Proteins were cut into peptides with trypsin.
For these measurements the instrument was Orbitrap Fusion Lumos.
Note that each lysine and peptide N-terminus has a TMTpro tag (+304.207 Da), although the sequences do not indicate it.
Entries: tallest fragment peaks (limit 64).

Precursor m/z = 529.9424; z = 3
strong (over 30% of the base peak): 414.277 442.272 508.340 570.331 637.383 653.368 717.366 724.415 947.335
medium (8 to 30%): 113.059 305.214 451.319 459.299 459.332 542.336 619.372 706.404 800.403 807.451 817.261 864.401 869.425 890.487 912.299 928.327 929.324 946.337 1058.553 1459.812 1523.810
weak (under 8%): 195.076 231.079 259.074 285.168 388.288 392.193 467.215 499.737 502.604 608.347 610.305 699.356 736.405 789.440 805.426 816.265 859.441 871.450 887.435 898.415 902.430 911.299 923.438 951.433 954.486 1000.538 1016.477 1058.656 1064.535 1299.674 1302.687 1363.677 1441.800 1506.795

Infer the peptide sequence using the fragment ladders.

Precursor record: m/z 529.9424 | charge 3+ | neutral mass 1586.805 Da.

Reading the y ions from the C-terminus, with water plus a proton (19.018) as the start:
y1 451.319: +432.301 = K(+304.21)
y2 508.340: +57.021 = G
y3 637.383: +129.043 = E
y4 724.415: +87.032 = S
y5 871.450: +147.035 = M(+15.99)
The gap from the last y ion to the whole peptide (MH+) is 716.36, which corresponds to a gap, not read here

b series read N-terminus first; origin at a proton (1.007):
b1 442.272: +441.265 = H with the terminal +304.21
b2 570.331: +128.059 = Q
b3 717.366: +147.035 = M(+15.99)
b4 864.401: +147.035 = M(+15.99)
b5 951.433: +87.032 = S
From the end of the b ladder to the whole peptide (MH+, less water): 618.37 = maybe K(+304.21) + W; order not shown

matched_peptide = HQM(+15.99)M(+15.99)SEGK; calculated_mass = 1586.804 Da.

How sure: 99%
Peak assignments:
y1 451.319
y2 508.340
y3 637.383
y4 724.415
y5 871.450
b1 442.272
b2 570.331
b3 717.366
b4 864.401
b5 951.433
y3-H2O 619.372
y4-H2O 706.404
y5-CH4SO 807.451
y6-CH4SO 954.486
b3-CH4SO 653.368
b3-H2O 699.356
b4-CH4SO 800.403
b5-CH4SO 887.435
b5-H2O++ 467.215
b6-CH4SO 1016.477
a1 414.277
a2 542.336
a5 923.438
cleaved tag 305.214